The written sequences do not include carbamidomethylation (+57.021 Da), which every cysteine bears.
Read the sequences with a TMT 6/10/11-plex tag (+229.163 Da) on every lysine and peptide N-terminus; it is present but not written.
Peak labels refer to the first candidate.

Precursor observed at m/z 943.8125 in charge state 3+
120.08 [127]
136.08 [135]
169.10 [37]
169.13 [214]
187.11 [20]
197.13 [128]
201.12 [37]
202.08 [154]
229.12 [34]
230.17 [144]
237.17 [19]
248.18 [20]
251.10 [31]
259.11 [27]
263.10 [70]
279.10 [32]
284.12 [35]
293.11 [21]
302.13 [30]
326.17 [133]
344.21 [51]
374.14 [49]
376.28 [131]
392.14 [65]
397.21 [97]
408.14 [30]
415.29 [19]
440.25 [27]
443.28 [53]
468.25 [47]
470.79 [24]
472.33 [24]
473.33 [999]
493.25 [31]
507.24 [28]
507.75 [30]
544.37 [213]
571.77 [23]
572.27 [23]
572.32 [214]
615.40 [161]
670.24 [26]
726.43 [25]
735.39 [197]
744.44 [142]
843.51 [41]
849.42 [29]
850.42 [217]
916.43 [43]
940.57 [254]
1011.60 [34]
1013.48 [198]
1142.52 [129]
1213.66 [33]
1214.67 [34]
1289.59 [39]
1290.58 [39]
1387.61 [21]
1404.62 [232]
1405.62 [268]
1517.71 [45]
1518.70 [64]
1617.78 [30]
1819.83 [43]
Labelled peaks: 120.08 immonium F; 136.08 immonium Y; 169.10 AP internal; 169.13 PV-CO internal; 187.11 VS internal; 197.13 PV internal; 201.12 VE-CO internal; 229.12 VE internal; 230.17 intact tag; 237.17 y2^2; 251.10 YN[Deamidated]-CO internal; 263.10 FD internal; 279.10 YN[Deamidated] internal; 284.12 DAP internal; 293.11 EY internal; 302.13 VSD internal; 326.17 PVE internal; 344.21 b1; 374.14 EFD-H2O internal; 376.28 y1; 392.14 EFD internal; 397.21 APVE internal; 408.14 EYN[Deamidated] internal; 415.29 a2; 443.28 b2; 468.25 PVEAA internal; 470.79 y7^2; 473.33 y2; 544.37 y3; 572.32 b3; 615.40 y4; 726.43 y5-H2O; 735.39 b4; 744.44 y5; 843.51 y6; 850.42 b5; 940.57 y7; 1011.60 y8; 1013.48 b6; 1142.52 b7; 1213.66 y10; 1214.67 y10 13C; 1289.59 b8; 1404.62 b9; 1405.62 b9 13C; 1517.71 b10; 1518.70 b10 13C
Peptide call: NVEYN[Deamidated]YEFDIVSDAPVEAAPK (confidence 99%)
Modifications: deamidation on N5 | Chemical formula: C123[13C]8H195N25[15N]2O42 | Calculated monoisotopic mass: 2828.4162 Da | Explained intensity: 90% | Cleavages seen: 19 of 20 | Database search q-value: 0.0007 | Source protein: Large ribosomal subunit protein bL9 (rplI, A0A411DL22) | Residues: 136-156 | Precursor neutral mass: 2828.416 Da | Residues whose order the peaks leave open: S12-D13

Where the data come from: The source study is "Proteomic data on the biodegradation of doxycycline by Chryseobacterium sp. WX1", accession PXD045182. Sample: Chryseobacterium sp. P567. Experimental condition: strain: WX1; material: cells; time: 24 h; medium: doxycycline degradation medium. Digestion enzyme: trypsin. The measurements used Orbitrap Exploris 480 as the mass spectrometer and HCD for fragmentation.